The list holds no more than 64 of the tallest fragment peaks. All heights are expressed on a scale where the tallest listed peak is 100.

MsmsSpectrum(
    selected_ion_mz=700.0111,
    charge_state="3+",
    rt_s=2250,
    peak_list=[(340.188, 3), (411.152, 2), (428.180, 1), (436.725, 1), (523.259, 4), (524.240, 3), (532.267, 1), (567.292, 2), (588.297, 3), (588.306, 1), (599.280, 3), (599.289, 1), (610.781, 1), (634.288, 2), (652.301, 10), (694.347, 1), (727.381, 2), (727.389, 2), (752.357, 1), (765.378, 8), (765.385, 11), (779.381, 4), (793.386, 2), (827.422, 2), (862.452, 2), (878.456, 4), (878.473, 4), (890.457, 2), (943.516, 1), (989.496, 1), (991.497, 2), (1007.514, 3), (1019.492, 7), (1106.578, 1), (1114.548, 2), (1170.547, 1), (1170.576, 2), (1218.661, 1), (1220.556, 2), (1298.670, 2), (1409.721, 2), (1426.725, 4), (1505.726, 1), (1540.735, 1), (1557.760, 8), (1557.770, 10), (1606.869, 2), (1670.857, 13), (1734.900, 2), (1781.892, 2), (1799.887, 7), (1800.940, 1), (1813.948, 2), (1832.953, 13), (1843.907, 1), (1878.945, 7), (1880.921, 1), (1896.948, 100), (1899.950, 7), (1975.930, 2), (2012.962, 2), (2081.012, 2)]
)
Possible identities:
1. SNPELMQKYELLEM[+15.9949]QTK - high, 99%
Modified residues: oxidation on M14 | Formula: C90H148N22O31S2 | Precursor mass error: -0.4 ppm | Share of listed intensity explained: 78% | Residues the ladder does not order: S1-N2, M14-K17
Fragment assignments: int. PEL = 340.188, b4-NH3 = 411.152, b4 = 428.180, y4 = 523.259, b5-NH3 = 524.240, y5-CH4SO = 588.297, int. PELMQ = 599.289, b10^2 = 610.781, y5-H2O = 634.288, y5 = 652.301, prec-NH3^3 = 694.347, int. PELMQK = 727.381, y6 = 765.378, y12^2 = 779.381, y13-NH3^2 = 827.422, y7 = 878.473, y8-CH4SO = 943.516, y8-H2O = 989.496, y8 = 1007.514, y9-CH4SO = 1106.578, y9 = 1170.576, b10 = 1220.556, y10 = 1298.670, y11-NH3 = 1409.721, y11 = 1426.725, y12-NH3 = 1540.735, b13-H2O = 1557.760, y12 = 1557.770, y13 = 1670.857, y14-H2O = 1781.892, y14 = 1799.887, y15-CH4SO = 1832.953, y15-H2O = 1878.945, y15 = 1896.948

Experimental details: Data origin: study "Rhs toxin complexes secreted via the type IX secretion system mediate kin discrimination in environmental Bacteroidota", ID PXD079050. The sample originates from Chryseobacterium nematophagum. Protease: trypsin. Spectra from timsTOF HT.